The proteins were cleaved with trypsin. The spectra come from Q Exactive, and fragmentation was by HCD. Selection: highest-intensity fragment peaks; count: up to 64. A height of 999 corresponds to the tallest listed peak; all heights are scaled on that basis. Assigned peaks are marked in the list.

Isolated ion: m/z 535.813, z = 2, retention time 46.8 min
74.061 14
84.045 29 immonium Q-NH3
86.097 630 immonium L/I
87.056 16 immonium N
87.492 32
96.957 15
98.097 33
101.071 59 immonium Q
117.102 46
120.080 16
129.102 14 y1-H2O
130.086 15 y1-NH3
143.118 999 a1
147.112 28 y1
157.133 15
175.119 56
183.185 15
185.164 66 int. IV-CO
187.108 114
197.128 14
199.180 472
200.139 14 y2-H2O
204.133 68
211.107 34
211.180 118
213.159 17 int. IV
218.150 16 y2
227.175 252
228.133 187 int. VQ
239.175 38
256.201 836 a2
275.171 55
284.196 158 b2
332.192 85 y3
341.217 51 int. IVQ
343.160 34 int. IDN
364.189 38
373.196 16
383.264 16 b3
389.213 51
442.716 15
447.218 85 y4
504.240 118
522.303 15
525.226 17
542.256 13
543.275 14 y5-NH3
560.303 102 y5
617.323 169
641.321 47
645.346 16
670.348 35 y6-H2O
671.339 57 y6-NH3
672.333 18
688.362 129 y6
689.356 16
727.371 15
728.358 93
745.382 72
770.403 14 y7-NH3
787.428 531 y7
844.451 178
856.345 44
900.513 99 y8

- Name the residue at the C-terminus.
  Lysine, i.e. K.

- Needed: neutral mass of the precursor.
  With 1.00728 as the proton mass, (m/z − 1.00728) × 2 = 1069.611 Da.

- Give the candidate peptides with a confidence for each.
  #1 [+57.0215]-LIVQIDNAK - fairly confident, 85%

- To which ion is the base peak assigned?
  You are looking at a1 at m/z 143.118, which corresponds to the first residue (L), charge 1+, minus CO.

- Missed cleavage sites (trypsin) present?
  No.